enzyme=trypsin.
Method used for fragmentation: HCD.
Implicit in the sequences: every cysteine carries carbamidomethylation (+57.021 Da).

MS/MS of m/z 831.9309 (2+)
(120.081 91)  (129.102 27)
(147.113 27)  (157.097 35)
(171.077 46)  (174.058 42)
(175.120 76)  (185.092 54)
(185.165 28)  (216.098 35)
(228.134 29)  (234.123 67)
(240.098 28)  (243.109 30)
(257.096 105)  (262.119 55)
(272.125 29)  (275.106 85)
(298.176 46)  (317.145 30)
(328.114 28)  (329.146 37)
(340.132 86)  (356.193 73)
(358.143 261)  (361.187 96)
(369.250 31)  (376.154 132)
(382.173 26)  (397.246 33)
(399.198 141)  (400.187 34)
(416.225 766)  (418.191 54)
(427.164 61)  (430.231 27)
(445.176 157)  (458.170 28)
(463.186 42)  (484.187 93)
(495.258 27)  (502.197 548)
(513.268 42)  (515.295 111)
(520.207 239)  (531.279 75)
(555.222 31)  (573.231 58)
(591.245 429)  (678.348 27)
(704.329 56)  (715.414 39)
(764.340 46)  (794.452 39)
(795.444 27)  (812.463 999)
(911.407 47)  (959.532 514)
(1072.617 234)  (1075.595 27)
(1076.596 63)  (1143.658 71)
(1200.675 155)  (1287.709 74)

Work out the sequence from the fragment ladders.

From precursor m/z 831.9309 and charge 2+, the neutral mass comes to 1661.847 Da.

y ions, from the C-terminus, starting at water plus a proton (19.018):
y1 175.120: +156.102 = R
y 416.225: +241.105 = an open gap
y 515.295: +99.070 = V
y 715.414: +200.119 = maybe L/I + S, or T + V; order not shown
y 812.463: +97.049 = P
y 959.532: +147.069 = F
y 1072.617: +113.085 = L/I
y 1143.658: +71.041 = A
y 1200.675: +57.017 = G
y 1287.709: +87.034 = S
How far from the last y ion to MH+? 375.15 = an open gap

b series, N-terminal end first, starting from the mass of a proton (1.007):
b1 174.058: +173.051 = M with the terminal +42.01
b2 275.106: +101.048 = T
b3 376.154: +101.048 = T
b4 463.186: +87.032 = S
b5 520.207: +57.021 = G
b6 591.245: +71.038 = A
b7 704.329: +113.084 = L/I

That gives (+42.01)-MTTSGALFP[gap 200.119]V[gap 241.105]R; these steps do not settle the rest. L is written for L/I.

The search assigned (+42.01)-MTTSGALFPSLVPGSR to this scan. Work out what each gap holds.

- SL: calculated 200.116, observed 200.119
- PGS: calculated 241.106, observed 241.105
Its calculated mass is 1661.845 Da, and the precursor gives 1661.847.

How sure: 0.99
Ions assigned:
- F immonium, 120.08
- int(PS-CO), 157.10
- b1, 174.06
- y1, 175.12
- int(PS), 185.09
- int(SGA), 216.10
- b2-H2O, 257.10
- b2, 275.11
- int(PSL), 298.18
- int(TSGA), 317.15
- b3-H2O, 358.14
- b3, 376.15
- int(PSLV), 397.25
- y4-NH3, 399.20
- y4, 416.23
- b4-H2O, 445.18
- b4, 463.19
- b5-H2O, 502.20
- y5, 515.30
- b5, 520.21
- b6-H2O, 573.23
- b6, 591.25
- b7, 704.33
- y7, 715.41
- y8-H2O, 794.45
- y8-NH3, 795.44
- y8, 812.46
- y9, 959.53
- y10, 1072.62
- y11, 1143.66
- y12, 1200.68
- y13, 1287.71